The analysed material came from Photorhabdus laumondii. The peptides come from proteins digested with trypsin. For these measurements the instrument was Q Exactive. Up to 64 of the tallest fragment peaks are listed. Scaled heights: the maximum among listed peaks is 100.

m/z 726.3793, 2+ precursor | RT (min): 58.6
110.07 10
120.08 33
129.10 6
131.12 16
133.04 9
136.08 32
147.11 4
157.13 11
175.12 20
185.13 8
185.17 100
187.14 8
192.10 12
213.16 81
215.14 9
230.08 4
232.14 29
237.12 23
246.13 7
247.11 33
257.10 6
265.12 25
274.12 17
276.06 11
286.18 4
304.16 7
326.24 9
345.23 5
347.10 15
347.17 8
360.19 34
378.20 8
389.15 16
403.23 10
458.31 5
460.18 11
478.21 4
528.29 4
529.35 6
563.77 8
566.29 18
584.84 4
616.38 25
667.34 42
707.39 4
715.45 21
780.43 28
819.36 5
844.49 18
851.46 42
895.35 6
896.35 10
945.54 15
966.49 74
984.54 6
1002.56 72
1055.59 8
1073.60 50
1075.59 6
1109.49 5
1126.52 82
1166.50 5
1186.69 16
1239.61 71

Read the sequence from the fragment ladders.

The precursor m/z of 726.3793 at charge 2+ translates to a neutral mass of 1450.744 Da.

y series, C-terminal residue first, counted from water plus a proton (19.018):
y1 175.12: +156.10 = R
y2 304.16: +129.04 = E
y3 403.23: +99.07 = V
y4 566.29: +163.06 = Y
y5 667.34: +101.05 = T
y6 780.43: +113.09 = L/I
y7 851.46: +71.03 = A
y8 966.49: +115.03 = D
y9 1126.52: +160.03 = C(+57.02)
y10 1239.61: +113.09 = L/I
The last y ion falls 212.14 short of MH+, which corresponds to a mass that would fit L/I + V

Reading from the N-terminal end, the b series starts at a proton (1.007):
b2 213.16: +212.15 = a mass that would fit L/I + V
b3 326.24: +113.08 = L/I

Reading, N- to C-terminus: {212.15}LC(+57.02)DALTYVER (unresolved stretches are given as masses). Any L could be I.

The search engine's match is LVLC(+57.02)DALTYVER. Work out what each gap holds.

Gap 212.15 -> LV (212.152)
Whole peptide: calculated 1450.749 Da, measured 1450.744.

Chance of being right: 0.99
Interpreted peaks:
175.12 y1
304.16 y2
403.23 y3
566.29 y4
667.34 y5
780.43 y6
851.46 y7
966.49 y8
1126.52 y9
563.77 y9^2
1239.61 y10
213.16 b2
326.24 b3
1109.49 y9-NH3
185.17 a2
157.13 internal AL-CO
185.13 internal AL
187.14 internal LT-CO
215.14 internal LT
237.12 internal TY-CO
246.13 internal LC(+57.02)-CO
247.11 internal TY-H2O
265.12 internal TY
274.12 internal LC(+57.02)
276.06 internal C(+57.02)D
286.18 internal ALT
347.10 internal C(+57.02)DA
360.19 internal LTY-H2O
378.20 internal LTY
389.15 internal LC(+57.02)D
460.18 internal LC(+57.02)DA
133.04 immonium C(cam)
136.08 immonium Y